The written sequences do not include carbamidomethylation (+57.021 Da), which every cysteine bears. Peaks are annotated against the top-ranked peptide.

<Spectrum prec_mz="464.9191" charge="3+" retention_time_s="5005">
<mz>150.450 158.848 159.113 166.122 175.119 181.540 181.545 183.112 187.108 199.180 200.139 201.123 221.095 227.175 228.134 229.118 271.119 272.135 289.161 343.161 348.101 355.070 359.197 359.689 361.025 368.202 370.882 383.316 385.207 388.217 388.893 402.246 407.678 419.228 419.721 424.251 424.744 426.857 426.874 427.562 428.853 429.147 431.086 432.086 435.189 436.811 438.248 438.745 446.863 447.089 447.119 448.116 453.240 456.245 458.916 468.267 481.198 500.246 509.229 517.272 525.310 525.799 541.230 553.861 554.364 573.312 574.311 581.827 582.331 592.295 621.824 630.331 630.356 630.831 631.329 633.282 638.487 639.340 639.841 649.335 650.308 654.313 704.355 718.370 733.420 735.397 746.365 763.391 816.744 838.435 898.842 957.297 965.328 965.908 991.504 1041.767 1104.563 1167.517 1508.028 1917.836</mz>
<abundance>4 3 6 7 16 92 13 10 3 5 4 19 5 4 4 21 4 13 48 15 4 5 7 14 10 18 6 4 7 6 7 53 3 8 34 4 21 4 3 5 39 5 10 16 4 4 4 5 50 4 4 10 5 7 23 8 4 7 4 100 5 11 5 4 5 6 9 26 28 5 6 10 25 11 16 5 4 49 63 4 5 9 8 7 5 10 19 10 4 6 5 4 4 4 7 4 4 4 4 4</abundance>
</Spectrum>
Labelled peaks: y(1)+ +R = 175.12, y(2)+ +N = 289.16, y(3)+ +I = 402.25, y(4)+ +D(al) = 541.23, y(4)++ = 271.12, y(5)+ +L = 654.31, y(7)+ +AI = 838.44, y(7)++ = 419.72, y(9)++ +LV = 525.80, b(2)+ +LD = 229.12, b(3)+ +N = 343.16, b(4)+ +L = 456.25, b(9)+ = 991.50, y(2)-NH3+ = 272.14, y(10)-NH3++ = 574.31, y(11)-H2O++ = 631.33, a(2)+ = 201.12, parent-H2O+++ = 458.92
Leading candidate: LDNLVAILDINR and an aluminium ion in place of three protons (+23.958 Da), position not fixed by the fragments - 0.90
Protein match: Transketolase (TKT, P29401)
Protein positions: 175-186
Species: Homo sapiens

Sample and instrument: Material from Homo sapiens was analysed. Sample details: treatment: in situ SDA crosslinking with UV; fraction: SEC fraction 9. The digest was prepared with trypsin. The experiment used Orbitrap Eclipse as its mass spectrometer.